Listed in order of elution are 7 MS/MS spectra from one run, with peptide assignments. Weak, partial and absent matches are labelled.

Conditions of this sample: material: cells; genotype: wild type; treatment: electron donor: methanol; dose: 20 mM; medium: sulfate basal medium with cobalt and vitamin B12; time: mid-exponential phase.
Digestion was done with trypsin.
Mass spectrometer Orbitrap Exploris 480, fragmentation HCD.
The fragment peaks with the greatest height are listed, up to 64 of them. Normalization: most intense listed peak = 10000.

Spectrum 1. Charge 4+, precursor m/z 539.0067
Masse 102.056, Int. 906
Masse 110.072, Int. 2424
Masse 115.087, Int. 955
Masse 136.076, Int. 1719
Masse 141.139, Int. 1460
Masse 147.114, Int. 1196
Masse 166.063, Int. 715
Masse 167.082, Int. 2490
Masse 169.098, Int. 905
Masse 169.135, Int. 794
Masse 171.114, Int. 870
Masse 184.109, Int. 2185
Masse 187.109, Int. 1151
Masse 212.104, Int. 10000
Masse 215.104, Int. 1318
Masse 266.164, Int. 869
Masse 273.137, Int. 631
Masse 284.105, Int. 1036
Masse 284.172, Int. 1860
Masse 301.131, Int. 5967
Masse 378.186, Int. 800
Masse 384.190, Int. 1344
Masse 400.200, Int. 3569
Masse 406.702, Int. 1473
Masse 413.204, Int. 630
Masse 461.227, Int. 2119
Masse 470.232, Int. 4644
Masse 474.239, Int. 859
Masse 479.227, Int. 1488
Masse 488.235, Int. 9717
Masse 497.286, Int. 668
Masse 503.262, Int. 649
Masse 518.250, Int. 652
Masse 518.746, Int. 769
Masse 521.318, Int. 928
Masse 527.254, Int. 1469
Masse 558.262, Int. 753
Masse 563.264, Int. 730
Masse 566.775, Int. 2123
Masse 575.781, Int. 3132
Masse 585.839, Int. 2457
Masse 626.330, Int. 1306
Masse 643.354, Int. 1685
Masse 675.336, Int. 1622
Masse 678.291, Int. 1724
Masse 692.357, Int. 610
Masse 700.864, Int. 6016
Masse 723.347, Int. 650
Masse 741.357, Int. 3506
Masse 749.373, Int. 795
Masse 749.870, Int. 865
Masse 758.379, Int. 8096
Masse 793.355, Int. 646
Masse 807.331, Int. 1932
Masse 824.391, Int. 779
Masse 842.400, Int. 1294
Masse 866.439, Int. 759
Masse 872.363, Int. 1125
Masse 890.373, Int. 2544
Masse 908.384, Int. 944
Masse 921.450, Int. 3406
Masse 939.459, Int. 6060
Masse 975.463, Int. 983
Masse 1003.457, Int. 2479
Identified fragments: 147.114 = y1+ +K, 284.172 = y2+ +H, 497.286 = y4+ +NV, 626.330 = y5+ +E, 741.357 = y6+ +D, 842.400 = y7+ +T, 939.459 = y8+ +P, 470.232 = y8++, 527.254 = y9++ +N, 575.781 = y10++ +P, 384.190 = y10+++, 301.131 = b2+ +YH, 400.200 = b3+ +V, 563.264 = b4+ +Y, 678.291 = b5+ +D, 807.331 = b6+ +E, 890.373 = b7+ +T(-18.01), 1003.457 = b8+ +I, 266.164 = y2-H2O+, 723.347 = y6-H2O+, 824.391 = y7-H2O+, 921.450 = y8-H2O+, 461.227 = y8-H2O++, 518.250 = y9-H2O++, 518.746 = y9-NH3++, 566.775 = y10-H2O++, 872.363 = b7-H2O+, 273.137 = a2+, 975.463 = a8+, 184.109 = int(PN-CO), 212.104 = int(PN), 102.056 = Imm-E, 110.072 = Imm-H, 136.076 = Imm-Y
Likeliest peptide: YHVYDET(-18.01)IPNPTDENVHK, probable, 85%

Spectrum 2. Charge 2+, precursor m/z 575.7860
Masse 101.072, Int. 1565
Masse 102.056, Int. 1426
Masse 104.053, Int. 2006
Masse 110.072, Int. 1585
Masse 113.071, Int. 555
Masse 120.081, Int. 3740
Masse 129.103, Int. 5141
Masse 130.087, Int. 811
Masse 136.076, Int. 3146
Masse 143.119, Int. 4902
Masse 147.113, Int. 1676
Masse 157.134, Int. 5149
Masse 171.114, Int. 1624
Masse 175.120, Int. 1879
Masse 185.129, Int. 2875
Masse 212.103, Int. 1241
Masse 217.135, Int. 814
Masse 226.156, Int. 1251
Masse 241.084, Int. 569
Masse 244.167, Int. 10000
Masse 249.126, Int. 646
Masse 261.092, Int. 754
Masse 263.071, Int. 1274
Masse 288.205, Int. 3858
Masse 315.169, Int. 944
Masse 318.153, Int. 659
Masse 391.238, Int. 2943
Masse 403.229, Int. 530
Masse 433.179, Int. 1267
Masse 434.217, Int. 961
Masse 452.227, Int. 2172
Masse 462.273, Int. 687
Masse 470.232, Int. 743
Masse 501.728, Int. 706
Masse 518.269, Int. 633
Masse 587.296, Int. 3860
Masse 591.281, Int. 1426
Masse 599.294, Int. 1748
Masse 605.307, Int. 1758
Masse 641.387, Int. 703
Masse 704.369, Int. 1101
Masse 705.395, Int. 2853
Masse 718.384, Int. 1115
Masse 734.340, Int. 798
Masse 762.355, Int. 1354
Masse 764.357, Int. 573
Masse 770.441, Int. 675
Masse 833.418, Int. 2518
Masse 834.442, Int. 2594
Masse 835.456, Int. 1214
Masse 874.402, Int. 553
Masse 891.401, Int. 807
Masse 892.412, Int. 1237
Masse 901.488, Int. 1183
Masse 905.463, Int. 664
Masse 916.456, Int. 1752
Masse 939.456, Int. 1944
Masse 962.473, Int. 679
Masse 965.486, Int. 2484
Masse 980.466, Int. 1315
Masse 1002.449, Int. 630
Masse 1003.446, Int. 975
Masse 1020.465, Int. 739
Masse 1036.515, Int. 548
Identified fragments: 175.120 = y1+ +R, 288.205 = y2+ +L, 403.229 = y3+ +D, 605.307 = y4+ +W(+15.99), 718.384 = y5+ +I, 833.418 = y6+ +D, 980.466 = y7+ +M(+15.99), 171.114 = b2+ +GI, 318.153 = b3+ +M(+15.99), 433.179 = b4+ +D, 587.296 = y4-H2O+, 916.456 = y7-CH4SO+, 143.119 = a2+, 104.053 = Imm-M
Likeliest peptide: GIM(+15.99)DIW(+15.99)DLR, probable, 90%

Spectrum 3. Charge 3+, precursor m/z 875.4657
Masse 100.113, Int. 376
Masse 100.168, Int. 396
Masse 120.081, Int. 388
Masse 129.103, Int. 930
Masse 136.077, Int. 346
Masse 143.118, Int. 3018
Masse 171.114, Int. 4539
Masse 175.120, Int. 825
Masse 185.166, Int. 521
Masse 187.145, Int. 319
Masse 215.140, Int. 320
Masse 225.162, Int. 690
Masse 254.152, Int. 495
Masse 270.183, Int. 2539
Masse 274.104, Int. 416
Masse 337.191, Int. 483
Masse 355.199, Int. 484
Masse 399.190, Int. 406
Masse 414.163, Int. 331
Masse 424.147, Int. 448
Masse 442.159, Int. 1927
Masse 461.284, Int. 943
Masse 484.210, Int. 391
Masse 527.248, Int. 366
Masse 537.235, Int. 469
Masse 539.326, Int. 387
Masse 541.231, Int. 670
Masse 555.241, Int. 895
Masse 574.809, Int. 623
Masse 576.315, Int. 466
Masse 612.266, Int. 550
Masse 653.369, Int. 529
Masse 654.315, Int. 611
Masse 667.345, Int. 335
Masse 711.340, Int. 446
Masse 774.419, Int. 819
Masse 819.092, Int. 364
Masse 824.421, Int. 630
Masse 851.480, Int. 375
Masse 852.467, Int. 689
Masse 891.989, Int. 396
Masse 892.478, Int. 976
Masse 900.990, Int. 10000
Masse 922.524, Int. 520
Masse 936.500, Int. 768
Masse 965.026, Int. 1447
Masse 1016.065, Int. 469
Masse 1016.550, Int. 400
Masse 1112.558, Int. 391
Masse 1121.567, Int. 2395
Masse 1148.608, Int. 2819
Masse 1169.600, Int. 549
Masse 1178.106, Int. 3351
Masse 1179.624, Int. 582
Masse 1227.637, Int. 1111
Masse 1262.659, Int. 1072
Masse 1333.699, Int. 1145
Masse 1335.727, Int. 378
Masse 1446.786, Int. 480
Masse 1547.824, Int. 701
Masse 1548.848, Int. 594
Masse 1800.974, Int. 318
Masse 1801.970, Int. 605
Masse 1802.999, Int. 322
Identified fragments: 175.120 = y1+ +R, 461.284 = y4+ +ASK, 576.315 = y5+ +D, 851.480 = y7+ +FK, 922.524 = y8+ +A, 1148.608 = y10+ +PE, 574.809 = y10++, 1262.659 = y11+ +N, 1333.699 = y12+ +A, 667.345 = y12++, 1446.786 = y13+ +I, 1547.824 = y14+ +T, 774.419 = y14++, 852.467 = y16++ +GV, 1800.974 = y17+ +P, 900.990 = y17++, 936.500 = y18++ +A, 965.026 = y19++ +G, 1121.567 = y22++ +DDT(-18.01), 1178.106 = y23++ +I, 1227.637 = y24++ +V, 171.114 = b2+ +AV, 270.183 = b3+ +V, 824.421 = b9+, 891.989 = y17-H2O++, 892.478 = y17-NH3++, 1112.558 = y22-H2O++, 1169.600 = y23-NH3++, 143.118 = a2+, 187.145 = int(TI-CO), 215.140 = int(TI), 254.152 = int(PGV), 274.104 = int(DAS), 355.199 = int(PGVT), 539.326 = int(PGVTIA), 120.081 = Imm-F, 1801.970 = y17+ iso1
Likeliest peptide: AVVIDDT(-18.01)GAPGVTIANPEAFKDASKR, outside chance, 35%; or AVVID(-18.01)DTGAPGVTIANPEAFKDASKR, outside chance, 25%; or AVVIDD(-18.01)TGAPGVTIANPEAFKDASKR, outside chance, 25%
Positional isomers that this scan does not fully resolve.

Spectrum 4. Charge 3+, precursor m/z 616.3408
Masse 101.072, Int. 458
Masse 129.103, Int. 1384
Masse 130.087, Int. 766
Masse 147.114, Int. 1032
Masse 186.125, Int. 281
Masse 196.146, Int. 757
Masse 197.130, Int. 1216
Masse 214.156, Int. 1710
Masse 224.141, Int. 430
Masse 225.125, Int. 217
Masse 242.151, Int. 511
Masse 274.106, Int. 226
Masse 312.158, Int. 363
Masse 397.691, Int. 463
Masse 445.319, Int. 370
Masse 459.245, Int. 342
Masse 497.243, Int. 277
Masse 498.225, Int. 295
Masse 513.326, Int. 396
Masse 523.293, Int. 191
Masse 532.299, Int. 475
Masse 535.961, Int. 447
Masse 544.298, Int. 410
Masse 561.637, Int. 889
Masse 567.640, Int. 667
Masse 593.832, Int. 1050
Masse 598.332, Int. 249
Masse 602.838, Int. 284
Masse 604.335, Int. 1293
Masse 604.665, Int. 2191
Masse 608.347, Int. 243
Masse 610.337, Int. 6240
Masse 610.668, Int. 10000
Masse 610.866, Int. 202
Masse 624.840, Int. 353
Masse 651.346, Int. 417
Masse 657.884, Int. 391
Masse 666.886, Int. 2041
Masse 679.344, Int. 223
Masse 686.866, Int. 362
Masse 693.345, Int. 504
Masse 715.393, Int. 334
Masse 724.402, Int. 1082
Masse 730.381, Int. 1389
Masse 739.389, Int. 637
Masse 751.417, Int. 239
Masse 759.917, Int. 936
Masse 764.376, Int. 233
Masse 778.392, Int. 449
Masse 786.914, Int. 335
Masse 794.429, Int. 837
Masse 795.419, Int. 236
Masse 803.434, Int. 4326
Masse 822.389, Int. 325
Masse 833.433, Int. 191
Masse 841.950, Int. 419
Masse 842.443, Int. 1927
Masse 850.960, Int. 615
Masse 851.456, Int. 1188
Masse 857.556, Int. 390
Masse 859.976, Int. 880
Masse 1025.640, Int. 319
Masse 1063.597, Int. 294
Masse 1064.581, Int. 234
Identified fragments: 147.114 = y1+ +K, 445.319 = y4+ +LGK, 857.556 = y8+, 1025.640 = y10+ +PA, 513.326 = y10++, 724.402 = y14++, 759.917 = y15++ +A, 803.434 = y16++ +S, 535.961 = y16+++, 859.976 = y17++ +L, 242.151 = b2+ +QL, 850.960 = b17++, 129.103 = y1-H2O+, 130.087 = y1-NH3+, 715.393 = y14-H2O++, 751.417 = y15-NH3++, 794.429 = y16-H2O++, 851.456 = y17-NH3++, 224.141 = b2-H2O+, 225.125 = b2-NH3+, 312.158 = b3-NH3+, 841.950 = b17-H2O++, 842.443 = b17-NH3++, 101.072 = a1+, 214.156 = a2+, 610.337 = p-H2O+++, 610.668 = p-NH3+++, 186.125 = int(GK)
Likeliest peptide: QLSADVGIPAGLIELGKK with a calcium ion in place of two protons (+37.947 Da); the site is not settled, uncertain, 40%

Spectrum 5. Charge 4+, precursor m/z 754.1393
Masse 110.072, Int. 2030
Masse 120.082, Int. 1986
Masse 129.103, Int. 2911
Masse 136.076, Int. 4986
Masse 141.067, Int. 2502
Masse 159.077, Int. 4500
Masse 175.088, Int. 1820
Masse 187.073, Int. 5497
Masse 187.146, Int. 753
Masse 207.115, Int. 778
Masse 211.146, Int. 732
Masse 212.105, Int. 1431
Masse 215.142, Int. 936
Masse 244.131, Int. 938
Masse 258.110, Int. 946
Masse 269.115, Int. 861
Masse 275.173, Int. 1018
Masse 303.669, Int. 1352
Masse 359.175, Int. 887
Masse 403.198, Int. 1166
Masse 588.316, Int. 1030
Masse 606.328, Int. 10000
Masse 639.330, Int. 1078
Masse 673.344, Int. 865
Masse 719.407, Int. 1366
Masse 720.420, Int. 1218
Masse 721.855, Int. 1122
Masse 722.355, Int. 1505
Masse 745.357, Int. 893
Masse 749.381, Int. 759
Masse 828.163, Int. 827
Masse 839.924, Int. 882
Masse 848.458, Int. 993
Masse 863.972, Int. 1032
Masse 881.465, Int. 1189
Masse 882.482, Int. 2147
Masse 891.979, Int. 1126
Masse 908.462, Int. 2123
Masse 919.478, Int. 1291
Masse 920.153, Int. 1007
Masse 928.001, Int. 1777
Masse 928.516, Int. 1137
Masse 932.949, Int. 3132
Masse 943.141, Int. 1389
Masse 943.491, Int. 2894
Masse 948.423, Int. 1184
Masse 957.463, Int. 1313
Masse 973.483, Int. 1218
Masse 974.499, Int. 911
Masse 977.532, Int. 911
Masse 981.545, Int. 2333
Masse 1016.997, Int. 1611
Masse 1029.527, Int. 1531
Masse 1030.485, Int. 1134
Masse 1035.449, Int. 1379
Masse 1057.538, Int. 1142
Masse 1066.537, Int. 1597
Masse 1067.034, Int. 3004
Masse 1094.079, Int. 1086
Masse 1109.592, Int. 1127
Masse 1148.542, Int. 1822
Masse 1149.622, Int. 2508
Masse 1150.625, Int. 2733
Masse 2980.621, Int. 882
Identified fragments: 275.173 = y3+ +AGK, 606.328 = y6+ +PSF, 303.669 = y6++, 719.407 = y7+ +L, 882.482 = y8+ +Y, 981.545 = y9+ +V, 863.972 = y16++, 928.001 = y18++ +GA, 919.478 = y25+++, 187.073 = b2+ +GE, 258.110 = b3+ +A, 957.463 = b9+, 932.949 = b17++, 1016.997 = b19++ +PA, 1066.537 = b20++ +V, 129.103 = y1-H2O+, 588.316 = y6-H2O+, 159.077 = a2+, 211.146 = int(LP), 212.105 = int(NP), 244.131 = int(DK), 403.198 = int(PSFA), 110.072 = Imm-H, 120.082 = Imm-F, 136.076 = Imm-Y, 1067.034 = b20++ iso1
Likeliest peptide: GEADVDKLEW(+15.99)GALNVHNPAVYLPSFAGK, uncertain, 40%

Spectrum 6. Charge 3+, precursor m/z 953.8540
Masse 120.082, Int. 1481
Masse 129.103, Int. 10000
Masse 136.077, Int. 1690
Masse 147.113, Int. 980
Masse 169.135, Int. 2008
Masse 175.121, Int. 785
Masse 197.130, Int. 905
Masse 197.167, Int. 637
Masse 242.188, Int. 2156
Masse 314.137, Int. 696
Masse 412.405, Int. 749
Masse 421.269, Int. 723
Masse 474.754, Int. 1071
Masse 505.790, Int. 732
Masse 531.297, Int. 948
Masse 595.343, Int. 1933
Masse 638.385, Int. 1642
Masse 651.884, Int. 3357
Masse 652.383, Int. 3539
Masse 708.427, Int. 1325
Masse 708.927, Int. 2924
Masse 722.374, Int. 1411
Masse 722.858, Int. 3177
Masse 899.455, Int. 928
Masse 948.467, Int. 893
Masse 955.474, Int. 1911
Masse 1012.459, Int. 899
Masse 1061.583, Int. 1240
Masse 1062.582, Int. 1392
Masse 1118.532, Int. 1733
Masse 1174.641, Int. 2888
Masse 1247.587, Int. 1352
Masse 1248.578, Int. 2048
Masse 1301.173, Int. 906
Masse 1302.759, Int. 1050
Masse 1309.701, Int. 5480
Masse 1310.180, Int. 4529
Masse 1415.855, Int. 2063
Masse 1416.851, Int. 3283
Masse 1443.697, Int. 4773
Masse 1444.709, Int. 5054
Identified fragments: 147.113 = y1+ +K, 955.474 = y9+, 1118.532 = y10+ +Y, 1247.587 = y11+ +E, 1443.697 = y13+ +PV, 242.188 = b2+ +LK, 595.343 = b12++, 1302.759 = b13+ +L, 651.884 = b13++, 1415.855 = b14+ +L, 708.427 = b14++, 129.103 = y1-H2O+, 120.082 = Imm-F, 136.077 = Imm-Y, 652.383 = b13++ iso1, 708.927 = b14++ iso1, 1416.851 = b14+ iso1, 1444.709 = y13+ iso1
Likeliest peptide: LKPGGRPEPVTGLLPVEYGATGFMMIK at M+1, probable, 90%

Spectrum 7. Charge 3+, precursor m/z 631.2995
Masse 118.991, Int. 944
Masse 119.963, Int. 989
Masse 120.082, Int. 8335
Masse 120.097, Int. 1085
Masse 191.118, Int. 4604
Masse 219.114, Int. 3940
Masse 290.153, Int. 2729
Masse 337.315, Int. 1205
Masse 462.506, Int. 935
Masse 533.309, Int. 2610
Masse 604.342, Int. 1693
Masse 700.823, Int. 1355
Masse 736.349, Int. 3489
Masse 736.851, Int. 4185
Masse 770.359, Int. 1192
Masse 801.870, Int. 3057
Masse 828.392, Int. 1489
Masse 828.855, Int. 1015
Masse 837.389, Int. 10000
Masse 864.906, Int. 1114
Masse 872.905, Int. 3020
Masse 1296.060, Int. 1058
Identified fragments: 533.309 = y5+, 604.342 = y6+ +A, 700.823 = y13++, 736.349 = y14++ +A, 801.870 = y15++ +M, 837.389 = y16++ +A, 872.905 = y17++ +A, 219.114 = b2+ +FA, 290.153 = b3+ +A, 828.392 = y16-H2O++, 191.118 = a2+, 120.082 = Imm-F, 736.851 = y14++ iso1
Likeliest peptide: FAAMAEIMGENTAGLSTR with a sodium ion in place of a proton (+21.982 Da) (unlocalised), uncertain, 40%